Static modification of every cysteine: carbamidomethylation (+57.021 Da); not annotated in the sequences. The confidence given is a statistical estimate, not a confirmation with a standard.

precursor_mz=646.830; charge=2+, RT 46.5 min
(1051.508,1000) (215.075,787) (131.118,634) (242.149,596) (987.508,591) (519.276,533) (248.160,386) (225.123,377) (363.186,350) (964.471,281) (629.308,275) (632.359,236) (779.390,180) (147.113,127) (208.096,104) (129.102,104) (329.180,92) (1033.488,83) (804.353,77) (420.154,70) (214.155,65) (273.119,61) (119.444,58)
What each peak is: y1+ = 147.113, y2+ = 248.160, y3+ = 363.186, y5+ = 519.276, y6+ = 632.359, y7+ = 779.390, y9+ = 964.471, y10+ = 1051.508, b2+ = 242.149, b3+ = 329.180, y1-H2O+ = 129.102, y10-CH4SO+ = 987.508, y10-H2O+ = 1033.488, b2-NH3+ = 225.123, a2+ = 214.155, int QSG = 273.119, int SGQM(+15.99) = 420.154
First choice: LQSGQM(+15.99)IGVDTK - confident
Chemical formula: C53H93N15O20S | Protein: glutamate synthase (NADPH) (NAMH_1569, B9L6G9) | Location: 386-397 | Observed mass: 1291.645 Da | Stretches of unproven order: L1-Q2, G4-Q5, G8-V9

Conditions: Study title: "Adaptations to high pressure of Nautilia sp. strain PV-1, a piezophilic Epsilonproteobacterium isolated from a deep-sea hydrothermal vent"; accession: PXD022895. Organism: Nautilia sp. PV-1. The sample: strain: PV-1; material: cells; genome: NZ_CP026530. The proteins were cleaved with trypsin. Source instrument: Q Exactive HF.